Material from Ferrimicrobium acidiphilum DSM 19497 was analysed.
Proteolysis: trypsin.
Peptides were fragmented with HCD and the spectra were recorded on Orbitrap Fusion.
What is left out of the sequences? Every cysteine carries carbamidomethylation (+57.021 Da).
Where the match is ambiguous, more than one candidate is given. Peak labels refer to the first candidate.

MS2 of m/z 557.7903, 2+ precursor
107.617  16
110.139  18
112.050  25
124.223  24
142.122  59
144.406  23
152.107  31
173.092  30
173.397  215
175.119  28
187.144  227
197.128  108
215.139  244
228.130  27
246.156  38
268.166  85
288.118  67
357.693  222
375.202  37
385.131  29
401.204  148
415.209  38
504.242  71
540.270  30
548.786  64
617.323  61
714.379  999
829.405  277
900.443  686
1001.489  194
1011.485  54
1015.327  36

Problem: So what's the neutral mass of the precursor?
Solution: Using (m/z − 1.00728) × 2, the mass is 1113.566 Da.

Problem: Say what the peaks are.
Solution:
y1 +R 175.119
y2 +A 246.156
y3 +E 375.202
y4 +E 504.242
y5 +I 617.323
y6 +P 714.379
y6^2 357.693
y7 +D 829.405
y7^2 415.209
y8 +A 900.443
y9 +T 1001.489
b2 +LT 215.139
b4 +AD 401.204
b2-H2O 197.128
b3-H2O 268.166
a2 187.144
p-H2O^2 548.786
int(TA) 173.092
int(TAD) 288.118
int(PIEEA) 540.270

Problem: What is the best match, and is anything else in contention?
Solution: LTADPIEEAR
Match confidence: confident, 99%

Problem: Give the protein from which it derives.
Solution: 4-hydroxy-3-methylbut-2-en-1-yl diphosphate synthase (flavodoxin) (ispG, A0A0D8FYI6), residues 242 to 251.

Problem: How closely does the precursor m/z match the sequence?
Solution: The calculated m/z equals 557.7906; accordingly, the error equals -0.5 ppm.